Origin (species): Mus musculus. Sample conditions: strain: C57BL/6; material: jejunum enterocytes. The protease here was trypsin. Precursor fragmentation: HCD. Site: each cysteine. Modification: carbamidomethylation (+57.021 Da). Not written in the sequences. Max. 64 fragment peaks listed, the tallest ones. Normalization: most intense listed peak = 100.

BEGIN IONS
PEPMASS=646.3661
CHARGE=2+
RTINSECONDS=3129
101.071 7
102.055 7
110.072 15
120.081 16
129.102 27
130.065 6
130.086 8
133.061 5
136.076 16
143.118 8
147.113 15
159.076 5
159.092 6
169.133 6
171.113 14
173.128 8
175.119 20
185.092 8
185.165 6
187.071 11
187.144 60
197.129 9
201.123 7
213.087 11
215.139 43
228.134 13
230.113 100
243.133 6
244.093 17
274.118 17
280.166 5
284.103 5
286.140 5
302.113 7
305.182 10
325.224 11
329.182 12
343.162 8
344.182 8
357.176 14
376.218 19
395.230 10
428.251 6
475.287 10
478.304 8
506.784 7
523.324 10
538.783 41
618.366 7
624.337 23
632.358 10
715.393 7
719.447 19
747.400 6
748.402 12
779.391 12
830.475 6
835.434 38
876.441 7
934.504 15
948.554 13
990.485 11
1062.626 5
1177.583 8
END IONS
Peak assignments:
y(1) +N 133.061
y(2) +P 230.113
y(3) +V 329.182
y(6) +PPT 624.337
y(9) +PVK 948.554
b(2) +TL 215.139
b(3) +E 344.182
b(10) 1062.626
y(2)-NH3 213.087
b(2)-H2O 197.129
a(2) 187.144
int. PVK 325.224
int. PPTV 395.230
E immonium 102.055
Assignment: TLEPVKPPTVPN [99%]
Modifications: none; Formula: C59H98N14O18; Mass error: -0.5 ppm; Explained intensity: 35%; Backbone bonds with an ion: 6 of 11